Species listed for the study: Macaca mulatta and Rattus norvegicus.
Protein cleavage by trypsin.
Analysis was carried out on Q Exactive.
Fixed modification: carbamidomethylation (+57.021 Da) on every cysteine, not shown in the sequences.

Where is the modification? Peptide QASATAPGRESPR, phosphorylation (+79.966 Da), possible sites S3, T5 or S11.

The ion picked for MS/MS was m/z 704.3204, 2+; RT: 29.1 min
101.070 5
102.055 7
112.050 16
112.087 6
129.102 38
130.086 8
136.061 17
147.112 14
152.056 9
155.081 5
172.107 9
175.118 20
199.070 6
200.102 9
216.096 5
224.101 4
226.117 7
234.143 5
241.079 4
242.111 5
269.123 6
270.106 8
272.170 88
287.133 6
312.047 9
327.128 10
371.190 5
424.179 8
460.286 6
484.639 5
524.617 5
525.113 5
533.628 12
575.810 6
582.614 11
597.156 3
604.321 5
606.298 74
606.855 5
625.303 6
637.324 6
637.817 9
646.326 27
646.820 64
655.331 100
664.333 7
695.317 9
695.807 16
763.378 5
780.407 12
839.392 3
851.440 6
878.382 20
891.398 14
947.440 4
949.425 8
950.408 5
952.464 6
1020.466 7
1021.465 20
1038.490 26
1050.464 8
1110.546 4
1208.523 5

Ion(s) y7 at 878.382 and y8 at 949.425: match for S11, no match for T5. Supporting ion data: y7 at 878.382, y8 at 949.425 and y9 at 1050.464. Fit: S11, not S3. The modification is located at S11, i.e. QASATAPGRES[Phospho]PR.

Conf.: high
Annotation:
175.118 → y1
272.170 → y2
878.382 → y7
949.425 → y8
1050.464 → y9
200.102 → b2
287.133 → b3
780.407 → y7-98
851.440 → y8-98
269.123 → b3-18
270.106 → b3-17
1038.490 → b11-98
101.070 → a1
172.107 → a2
655.331 → p-98^2+
695.317 → p-18^2+
695.807 → p-17^2+
155.081 → int. PG
226.117 → int. APG
102.055 → imm(E)
112.087 → imm(R-17)